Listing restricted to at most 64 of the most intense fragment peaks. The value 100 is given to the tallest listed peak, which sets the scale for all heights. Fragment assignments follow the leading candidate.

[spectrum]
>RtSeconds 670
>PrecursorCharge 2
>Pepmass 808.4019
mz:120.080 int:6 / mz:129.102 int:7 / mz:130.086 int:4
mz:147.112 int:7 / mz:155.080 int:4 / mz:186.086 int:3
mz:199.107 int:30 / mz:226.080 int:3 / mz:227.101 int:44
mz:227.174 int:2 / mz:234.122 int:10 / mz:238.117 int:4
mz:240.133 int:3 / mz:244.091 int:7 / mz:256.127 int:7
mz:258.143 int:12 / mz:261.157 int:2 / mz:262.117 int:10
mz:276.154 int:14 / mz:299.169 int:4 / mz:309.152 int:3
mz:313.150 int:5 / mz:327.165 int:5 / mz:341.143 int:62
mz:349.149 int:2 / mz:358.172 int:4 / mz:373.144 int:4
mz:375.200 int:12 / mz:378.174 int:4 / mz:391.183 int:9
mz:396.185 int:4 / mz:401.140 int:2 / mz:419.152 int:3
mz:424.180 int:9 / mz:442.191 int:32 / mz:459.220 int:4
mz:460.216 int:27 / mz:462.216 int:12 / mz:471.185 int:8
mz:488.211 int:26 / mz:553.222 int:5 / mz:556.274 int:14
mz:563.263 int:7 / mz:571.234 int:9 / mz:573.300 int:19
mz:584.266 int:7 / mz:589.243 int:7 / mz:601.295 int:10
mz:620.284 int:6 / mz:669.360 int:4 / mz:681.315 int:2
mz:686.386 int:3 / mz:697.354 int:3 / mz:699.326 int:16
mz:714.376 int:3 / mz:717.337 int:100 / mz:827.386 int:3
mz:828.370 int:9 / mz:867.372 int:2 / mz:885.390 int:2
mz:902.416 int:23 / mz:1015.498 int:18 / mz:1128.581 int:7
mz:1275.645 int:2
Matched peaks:
147.112,y1
276.154,y2
391.183,y3
462.216,y4
563.263,y5
620.284,y6
717.337,y7
902.416,y9
1015.498,y10
1128.581,y11
1275.645,y12
227.101,b2
341.143,b3
488.211,b4
601.295,b5
714.376,b6
129.102,y1-H2O
130.086,y1-NH3
258.143,y2-H2O
699.326,y7-H2O
827.386,y8-H2O
828.370,y8-NH3
885.390,y9-NH3
471.185,b4-NH3
584.266,b5-NH3
697.354,b6-NH3
199.107,a2
313.150,a3
460.216,a4
573.300,a5
686.386,a6
155.080,int PG
186.086,int GQ
226.080,int EN-H2O
227.174,int LL
234.122,int NF-CO
238.117,int PGT-H2O
244.091,int EN
256.127,int PGT
261.157,int FL
262.117,int NF
299.169,int LGQ
327.165,int PGTA
375.200,int NFL
442.191,int PGTAD
571.234,int PGTADE
120.080,imm(F)
Sequence: PENFLLGQPGTADEK - high
PTMs: none
Elemental formula: C71H110N18O25
Precursor error: +0.2 ppm
Share of listed intensity explained: 89%
Bond coverage: 12 of 14
Order not shown by the fragments: P1-E2, G7-Q8

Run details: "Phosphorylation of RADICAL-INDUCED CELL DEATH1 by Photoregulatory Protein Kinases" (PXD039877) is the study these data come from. The sample was prepared from Arabidopsis thaliana. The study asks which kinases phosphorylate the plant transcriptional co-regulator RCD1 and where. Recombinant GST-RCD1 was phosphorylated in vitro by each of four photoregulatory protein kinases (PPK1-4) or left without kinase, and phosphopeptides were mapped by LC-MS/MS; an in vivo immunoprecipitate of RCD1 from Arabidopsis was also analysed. Sample conditions: material: recombinant GST-RCD1 protein; treatment: in vitro kinase assay with GST-PPK3; extract: TiO2 phosphopeptide enrichment. Digestion protease: trypsin. Spectra from Q Exactive HF, fragmentation method HCD.